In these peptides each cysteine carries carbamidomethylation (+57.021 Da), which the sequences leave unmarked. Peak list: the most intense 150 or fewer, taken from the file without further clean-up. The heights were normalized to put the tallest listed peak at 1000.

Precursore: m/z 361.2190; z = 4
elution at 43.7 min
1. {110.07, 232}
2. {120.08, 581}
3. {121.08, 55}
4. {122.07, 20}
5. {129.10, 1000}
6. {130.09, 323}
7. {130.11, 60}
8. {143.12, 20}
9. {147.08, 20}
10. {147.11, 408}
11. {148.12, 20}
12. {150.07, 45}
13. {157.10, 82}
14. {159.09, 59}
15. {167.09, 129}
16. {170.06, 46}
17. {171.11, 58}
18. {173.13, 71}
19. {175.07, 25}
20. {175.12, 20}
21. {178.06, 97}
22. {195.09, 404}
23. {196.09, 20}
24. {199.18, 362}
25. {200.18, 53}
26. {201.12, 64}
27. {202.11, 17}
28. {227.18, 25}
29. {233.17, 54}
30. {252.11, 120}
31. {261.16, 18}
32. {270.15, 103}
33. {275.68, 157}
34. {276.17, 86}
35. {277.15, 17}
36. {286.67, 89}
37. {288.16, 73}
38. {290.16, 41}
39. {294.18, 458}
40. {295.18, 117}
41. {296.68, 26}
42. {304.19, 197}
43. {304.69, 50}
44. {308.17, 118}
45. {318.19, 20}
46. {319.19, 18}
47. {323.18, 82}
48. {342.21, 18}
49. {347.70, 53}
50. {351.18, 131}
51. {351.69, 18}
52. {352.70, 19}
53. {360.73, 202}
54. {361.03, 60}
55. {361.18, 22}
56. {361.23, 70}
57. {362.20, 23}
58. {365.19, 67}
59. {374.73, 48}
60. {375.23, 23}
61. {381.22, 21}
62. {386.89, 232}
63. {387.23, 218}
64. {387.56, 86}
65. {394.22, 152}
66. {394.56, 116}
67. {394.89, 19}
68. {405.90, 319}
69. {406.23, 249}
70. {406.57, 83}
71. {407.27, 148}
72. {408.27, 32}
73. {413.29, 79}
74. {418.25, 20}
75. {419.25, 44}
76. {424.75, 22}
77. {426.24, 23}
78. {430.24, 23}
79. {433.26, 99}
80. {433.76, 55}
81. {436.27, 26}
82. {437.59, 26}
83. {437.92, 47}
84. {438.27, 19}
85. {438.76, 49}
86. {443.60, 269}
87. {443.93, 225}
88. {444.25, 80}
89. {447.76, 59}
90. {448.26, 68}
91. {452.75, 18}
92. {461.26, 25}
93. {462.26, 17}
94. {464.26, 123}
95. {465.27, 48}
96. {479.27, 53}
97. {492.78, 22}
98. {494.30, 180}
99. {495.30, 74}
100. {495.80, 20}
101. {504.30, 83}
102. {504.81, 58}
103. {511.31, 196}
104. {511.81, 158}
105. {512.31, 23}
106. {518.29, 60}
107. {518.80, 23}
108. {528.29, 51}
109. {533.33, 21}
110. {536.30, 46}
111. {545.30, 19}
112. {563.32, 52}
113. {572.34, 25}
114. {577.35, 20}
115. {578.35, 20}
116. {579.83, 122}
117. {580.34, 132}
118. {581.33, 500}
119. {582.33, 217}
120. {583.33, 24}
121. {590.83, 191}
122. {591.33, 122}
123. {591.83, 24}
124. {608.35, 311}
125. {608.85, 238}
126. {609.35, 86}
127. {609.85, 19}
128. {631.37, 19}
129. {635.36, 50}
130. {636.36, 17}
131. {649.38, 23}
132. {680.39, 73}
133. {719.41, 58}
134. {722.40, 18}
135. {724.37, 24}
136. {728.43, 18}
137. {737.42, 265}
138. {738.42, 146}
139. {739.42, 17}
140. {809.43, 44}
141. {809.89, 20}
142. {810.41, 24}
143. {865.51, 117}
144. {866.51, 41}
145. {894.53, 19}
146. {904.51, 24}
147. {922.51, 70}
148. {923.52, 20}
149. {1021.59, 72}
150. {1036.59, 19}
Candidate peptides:
1. LIGHGVKGVSSLFK: 0.99
Modified residues: none | Molecular formula: C67H112N18O17 | Calculated mass: 1440.8453 Da | Intensity explained: 73% | Backbone bonds with an ion: 12 of 13 | Organism: Homo sapiens | Neutral mass: 1440.847 Da | Order not fixed by the main ion series: G5-V6
Explained peaks:
110.07: immonium H
120.08: immonium F
121.08: immonium F M+1
129.10: y1-H2O
130.09: y1-NH3
130.11: y1-H2O M+1
143.12: internal IG-CO
147.08: internal SS-CO
147.11: y1
148.12: y1 M+1
157.10: internal GV
167.09: internal GH-CO
171.11: internal IG
173.13: internal SL-CO
175.07: internal SS
195.09: internal GH
196.09: internal GH M+1
199.18: a2
200.18: a2 M+1
201.12: internal SL
227.18: b2
233.17: internal LF-CO
252.11: internal GHG
261.16: internal LF
270.15: internal SSL-H2O
276.17: y2-H2O
277.15: y2-NH3
288.16: internal SSL
294.18: y2
295.18: y2 M+1
308.17: internal IGH
342.21: internal GVKG
351.18: internal GHGV
365.19: internal IGHG
386.89: y11+++
387.23: y11+++ M+1
387.56: y11+++ M+2
405.90: y12+++
406.23: y12+++ M+1
406.57: y12+++ M+2
407.27: y3
408.27: y3 M+1
424.75: y8-NH3++
433.26: y8++
433.76: y8++ M+1
443.60: y13+++
443.93: y13+++ M+1
494.30: y4
495.30: y4 M+1
511.31: y10++
511.81: y10++ M+1
512.31: y10++ M+2
563.32: y5-H2O
577.35: b6
579.83: y11++
580.34: y11++ M+1
581.33: y5
582.33: y5 M+1
583.33: y5 M+2
608.35: y12++
608.85: y12++ M+1
609.35: y12++ M+2
609.85: y12++ M+3
680.39: y6
719.41: y7-H2O
737.42: y7
738.42: y7 M+1
739.42: y7 M+2
865.51: y8
866.51: y8 M+1

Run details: Material from Homo sapiens was analysed. Digestion enzyme: trypsin. The data were collected using HCD fragmentation.